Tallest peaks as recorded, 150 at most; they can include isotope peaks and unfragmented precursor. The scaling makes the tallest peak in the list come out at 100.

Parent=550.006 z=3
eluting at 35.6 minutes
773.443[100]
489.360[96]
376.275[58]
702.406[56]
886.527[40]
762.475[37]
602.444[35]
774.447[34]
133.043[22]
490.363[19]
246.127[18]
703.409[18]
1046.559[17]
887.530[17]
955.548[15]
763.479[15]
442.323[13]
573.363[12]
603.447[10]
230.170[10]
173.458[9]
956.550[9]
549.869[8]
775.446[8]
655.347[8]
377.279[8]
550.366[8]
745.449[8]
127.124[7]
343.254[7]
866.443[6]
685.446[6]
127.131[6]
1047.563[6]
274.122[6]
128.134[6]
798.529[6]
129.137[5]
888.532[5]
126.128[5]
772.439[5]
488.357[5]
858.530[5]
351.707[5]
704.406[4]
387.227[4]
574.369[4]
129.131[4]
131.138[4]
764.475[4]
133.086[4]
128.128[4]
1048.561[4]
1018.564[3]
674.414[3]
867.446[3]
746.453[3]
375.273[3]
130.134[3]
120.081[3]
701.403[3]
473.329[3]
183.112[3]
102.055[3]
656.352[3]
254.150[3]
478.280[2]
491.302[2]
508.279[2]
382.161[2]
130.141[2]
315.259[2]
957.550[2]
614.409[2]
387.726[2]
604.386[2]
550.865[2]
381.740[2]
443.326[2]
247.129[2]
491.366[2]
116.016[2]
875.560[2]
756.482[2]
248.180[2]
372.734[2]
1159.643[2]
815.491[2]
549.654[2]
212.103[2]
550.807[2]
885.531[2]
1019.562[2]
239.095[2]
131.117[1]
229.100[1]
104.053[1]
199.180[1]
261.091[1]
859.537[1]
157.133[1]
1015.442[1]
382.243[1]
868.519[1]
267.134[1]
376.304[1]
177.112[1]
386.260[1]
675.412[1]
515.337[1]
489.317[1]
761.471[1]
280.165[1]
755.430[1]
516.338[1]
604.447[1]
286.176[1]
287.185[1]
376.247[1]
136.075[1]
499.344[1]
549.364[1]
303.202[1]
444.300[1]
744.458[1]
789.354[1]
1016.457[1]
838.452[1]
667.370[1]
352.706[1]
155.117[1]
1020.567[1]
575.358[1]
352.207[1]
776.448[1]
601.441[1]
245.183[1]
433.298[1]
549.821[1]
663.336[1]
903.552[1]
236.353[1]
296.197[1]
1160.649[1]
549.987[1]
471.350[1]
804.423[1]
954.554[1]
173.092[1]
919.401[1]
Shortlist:
1. [+229.1629]-LVMEAIC[+57.0215]ILK[+229.1629]: 0.99
Modifications: a TMT 6/10/11-plex tag on the N-terminus, carbamidomethylation on C7 and a TMT 6/10/11-plex tag on K10; Molecular formula: C69[13C]8H136N14[15N]2O18S2; Cleavages seen: 9 of 9; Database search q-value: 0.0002; Taxon: Homo sapiens; Observed mass: 1646.996 Da
Assignments: 102.055 (E immonium), 104.053 (M immonium), 126.128 (reporter), 127.124 (reporter), 127.131 (reporter), 128.128 (reporter), 128.134 (reporter), 129.131 (reporter), 129.137 (reporter), 130.134 (reporter), 130.141 (reporter), 131.138 (reporter), 133.043 (C(cam) immonium), 230.170 (cleaved tag), 245.183 (y2^2), 246.127 (int. IC[+57.0215]-CO), 247.129 (int. IC[+57.0215]-CO M+1), 261.091 (int. ME), 274.122 (int. IC[+57.0215]), 315.259 (a1), 343.254 (b1), 376.275 (y1), 377.279 (y1 M+1), 381.740 (y4^2), 382.243 (y4^2 M+1), 442.323 (b2), 443.326 (b2 M+1), 471.350 (y2-H2O), 489.360 (y2), 490.363 (y2 M+1), 491.366 (y2 M+2), 573.363 (b3), 574.369 (b3 M+1), 602.444 (y3), 603.447 (y3 M+1), 604.447 (y3 M+2), 674.414 (a4), 675.412 (a4 M+1), 702.406 (b4), 703.409 (b4 M+1), 704.406 (b4 M+2), 745.449 (y4-NH3), 746.453 (y4-NH3 M+1), 755.430 (b5-H2O), 762.475 (y4), 763.479 (y4 M+1), 764.475 (y4 M+2), 773.443 (b5), 774.447 (b5 M+1), 775.446 (b5 M+2), 776.448 (b5 M+3), 858.530 (y5-NH3), 859.537 (y5-NH3 M+1), 868.519 (b6-H2O), 875.560 (y5), 886.527 (b6), 887.530 (b6 M+1), 888.532 (b6 M+2), 1018.564 (a7), 1019.562 (a7 M+1), 1020.567 (a7 M+2), 1046.559 (b7), 1047.563 (b7 M+1), 1048.561 (b7 M+2), 1159.643 (b8), 1160.649 (b8 M+1)

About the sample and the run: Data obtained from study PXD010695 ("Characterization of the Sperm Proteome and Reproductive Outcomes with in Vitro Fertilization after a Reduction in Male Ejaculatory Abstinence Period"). The analysed material came from Homo sapiens. The study asks why semen from a short ejaculatory abstinence gives better sperm quality and IVF outcomes. Normal men gave a semen sample after 3–7 days of abstinence and a second one after 1–3 hours, and sperm proteomes and protein lysine modifications were compared between the two abstinence periods. Recorded for this sample: material: sperm from semen; clinical group: normal. The digesting enzyme was trypsin. Data were collected with HCD fragmentation on Orbitrap Fusion.